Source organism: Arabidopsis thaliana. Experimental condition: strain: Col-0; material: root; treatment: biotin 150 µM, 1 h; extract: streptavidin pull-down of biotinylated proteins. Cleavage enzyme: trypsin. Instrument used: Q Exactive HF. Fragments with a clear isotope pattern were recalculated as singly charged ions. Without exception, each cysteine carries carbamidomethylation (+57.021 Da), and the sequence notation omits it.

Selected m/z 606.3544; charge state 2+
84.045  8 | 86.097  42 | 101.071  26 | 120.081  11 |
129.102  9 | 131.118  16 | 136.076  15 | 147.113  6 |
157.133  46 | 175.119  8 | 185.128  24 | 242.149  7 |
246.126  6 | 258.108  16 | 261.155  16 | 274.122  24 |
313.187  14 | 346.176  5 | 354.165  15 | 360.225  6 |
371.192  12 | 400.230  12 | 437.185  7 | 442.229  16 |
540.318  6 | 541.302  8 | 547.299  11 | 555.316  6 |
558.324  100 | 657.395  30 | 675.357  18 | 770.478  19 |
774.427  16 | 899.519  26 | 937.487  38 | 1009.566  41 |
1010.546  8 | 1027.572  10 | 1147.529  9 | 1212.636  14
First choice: ALQELVPTVNK (0.99)
Modifications: none
Monoisotopic mass: 1210.6921 Da
Matched intensity: 69%
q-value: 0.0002
Observed mass: 1210.694 Da
Ion assignments:
- y1, 147.11
- y2, 261.16
- y3, 360.23
- y5, 558.32
- y6, 657.40
- y7, 770.48
- y8, 899.52
- y9, 1027.57
- b2, 185.13
- b3, 313.19
- b4, 442.23
- b5, 555.32
- y1-H2O, 129.10
- y5-H2O, 540.32
- y5-NH3, 541.30
- y9-H2O, 1009.57
- y9-NH3, 1010.55
- a2, 157.13
- internal LQ, 242.15
- internal QE, 258.11
- internal LQE, 371.19
- imm. E-H2O, 84.05
- imm. L/I, 86.10
- imm. Q, 101.07